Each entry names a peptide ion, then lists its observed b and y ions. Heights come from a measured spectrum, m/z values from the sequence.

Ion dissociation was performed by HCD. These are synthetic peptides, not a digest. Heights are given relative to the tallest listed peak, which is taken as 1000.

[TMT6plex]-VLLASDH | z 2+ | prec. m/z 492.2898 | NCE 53
156.077 (int. 1000) y1
271.104 (int. 90) y2
329.239 (int. 880) b1
358.136 (int. 30) y3
429.173 (int. 10) y4
442.323 (int. 620) b2
555.407 (int. 170) b3
626.444 (int. 30) b4

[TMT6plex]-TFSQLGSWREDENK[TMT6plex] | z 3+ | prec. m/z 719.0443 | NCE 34
331.218 (int. 500) b1
376.276 (int. 500) y1
490.319 (int. 500) y2
619.361 (int. 750) y3
646.851 (int. 250) b9²⁺
675.336 (int. 250) y9²⁺
693.377 (int. 500) b4
734.388 (int. 250) y4
768.886 (int. 1000) b11²⁺
839.423 (int. 250) y12²⁺
863.431 (int. 500) y5
912.958 (int. 500) y13²⁺
950.514 (int. 250) b7

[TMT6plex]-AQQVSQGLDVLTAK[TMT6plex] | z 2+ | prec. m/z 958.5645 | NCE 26
301.207 (int. 300) b1
376.276 (int. 780) y1
429.266 (int. 370) b2
447.313 (int. 460) y2
548.361 (int. 620) y3
557.324 (int. 470) b3
656.393 (int. 880) b4
661.445 (int. 420) y4
743.425 (int. 320) b5
744.435 (int. 70) y12²⁺
760.513 (int. 1000) y5
808.464 (int. 90) y13²⁺
871.484 (int. 400) b6
875.540 (int. 300) y6
928.505 (int. 180) b7
1041.589 (int. 250) b8
1045.646 (int. 500) y8
1156.616 (int. 880) b9
1173.704 (int. 150) y9
1255.684 (int. 360) b10
1260.736 (int. 780) y10
1359.804 (int. 280) y11
1368.768 (int. 340) b11
1469.816 (int. 200) b12
1540.853 (int. 210) b13
1615.922 (int. 150) y13

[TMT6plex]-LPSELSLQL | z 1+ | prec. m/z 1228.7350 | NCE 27
260.160 (int. 30) y2
343.254 (int. 720) b1
440.307 (int. 50) b2
460.277 (int. 20) y4
527.339 (int. 90) b3
573.361 (int. 20) y5
656.382 (int. 480) b4
702.403 (int. 10) y6
769.466 (int. 660) b5
856.498 (int. 590) b6
886.488 (int. 1000) y8
969.582 (int. 830) b7
1097.640 (int. 910) b8

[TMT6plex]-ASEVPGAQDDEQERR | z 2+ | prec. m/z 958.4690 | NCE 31
175.119 (int. 940) y1
301.207 (int. 140) b1
331.220 (int. 290) y2
388.239 (int. 90) b2
517.282 (int. 630) b3
616.350 (int. 1000) b4
650.797 (int. 150) y11²⁺
700.332 (int. 330) y12²⁺
717.364 (int. 560) y5
764.853 (int. 60) y13²⁺
808.369 (int. 60) y14²⁺
832.391 (int. 620) y6
841.462 (int. 100) b7
871.413 (int. 550) b14²⁺
1084.547 (int. 700) b9
1146.513 (int. 60) y9
1199.574 (int. 630) b10
1300.588 (int. 440) y11
1328.617 (int. 130) b11
1399.656 (int. 130) y12
1585.718 (int. 180) b13
1741.819 (int. 380) b14

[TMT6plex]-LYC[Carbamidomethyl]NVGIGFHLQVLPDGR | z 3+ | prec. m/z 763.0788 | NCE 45
175.119 (int. 370) y1
232.140 (int. 1000) y2
343.254 (int. 400) b1
347.167 (int. 30) y3
444.220 (int. 150) y4
506.318 (int. 270) b2
557.304 (int. 100) y5
656.373 (int. 90) y6
666.348 (int. 290) b3
752.403 (int. 120) b11²⁺
754.423 (int. 30) y14²⁺
780.391 (int. 580) b4
784.431 (int. 150) y7
879.460 (int. 200) b5
897.515 (int. 160) y8
936.481 (int. 470) b6
1034.574 (int. 50) y9
1049.565 (int. 110) b7
1106.587 (int. 220) b8
1238.664 (int. 40) y11
1253.655 (int. 70) b9

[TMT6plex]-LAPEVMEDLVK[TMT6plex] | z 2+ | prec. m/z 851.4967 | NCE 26
343.254 (int. 430) b1
376.276 (int. 380) y1
414.291 (int. 1000) b2
475.344 (int. 100) y2
511.344 (int. 10) b3
588.428 (int. 480) y3
640.387 (int. 120) b4
644.855 (int. 70) y9²⁺
680.373 (int. 80) y10²⁺
703.455 (int. 100) y4
739.455 (int. 120) b5
832.498 (int. 70) y5
870.496 (int. 60) b6
963.538 (int. 140) y6
999.538 (int. 80) b7
1062.607 (int. 90) y7
1114.565 (int. 350) b8
1191.649 (int. 30) y8
1227.649 (int. 70) b9
1288.702 (int. 730) y9
1326.718 (int. 170) b10
1359.739 (int. 260) y10

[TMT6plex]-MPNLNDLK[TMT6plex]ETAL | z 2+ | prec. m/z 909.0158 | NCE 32
361.211 (int. 1000) b1
458.263 (int. 20) b2
572.306 (int. 50) b3
685.390 (int. 60) b4
692.905 (int. 170) b8²⁺
728.914 (int. 190) y11²⁺
757.426 (int. 290) b9²⁺
790.487 (int. 100) y5
799.433 (int. 80) b5
807.950 (int. 240) b10²⁺
843.468 (int. 330) b11²⁺
903.571 (int. 320) y6
914.460 (int. 270) b6
1018.598 (int. 60) y7
1027.544 (int. 30) b7
1132.641 (int. 60) y8
1245.725 (int. 20) y9
1359.768 (int. 20) y10
1456.821 (int. 280) y11

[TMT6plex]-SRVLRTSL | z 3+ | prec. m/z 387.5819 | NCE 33
132.102 (int. 733) y1
219.134 (int. 383) y2
237.155 (int. 1000) b2²⁺
286.690 (int. 117) b3²⁺
317.202 (int. 267) b1
320.182 (int. 33) y3
343.232 (int. 317) b4²⁺
344.721 (int. 33) y6²⁺
421.282 (int. 100) b5²⁺
422.772 (int. 67) y7²⁺
471.806 (int. 100) b6²⁺
473.303 (int. 33) b2
476.283 (int. 650) y4
515.322 (int. 67) b7²⁺
589.367 (int. 533) y5
685.456 (int. 33) b4
688.435 (int. 317) y6

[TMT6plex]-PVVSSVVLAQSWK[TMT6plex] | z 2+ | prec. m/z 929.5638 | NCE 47
327.223 (int. 100) b1
376.276 (int. 520) y1
426.291 (int. 1000) b2
525.360 (int. 470) b3
562.355 (int. 190) y2
612.392 (int. 330) b4
649.387 (int. 130) y3
699.424 (int. 500) b5
777.446 (int. 40) y4
798.492 (int. 270) b6
848.483 (int. 60) y5
897.561 (int. 170) b7
1010.645 (int. 60) b8

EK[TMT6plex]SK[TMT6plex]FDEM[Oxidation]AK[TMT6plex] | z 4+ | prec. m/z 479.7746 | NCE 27
297.678 (int. 140) y3²⁺
362.199 (int. 110) y4²⁺
376.276 (int. 840) y1
398.569 (int. 280) b6³⁺
441.583 (int. 210) b7³⁺
447.313 (int. 1000) y2
448.253 (int. 30) y7³⁺
466.302 (int. 140) b4²⁺
490.595 (int. 270) b8³⁺
514.274 (int. 160) b9³⁺
539.837 (int. 160) b5²⁺
594.348 (int. 150) y3
597.350 (int. 620) b6²⁺
661.871 (int. 250) b7²⁺
723.391 (int. 30) y4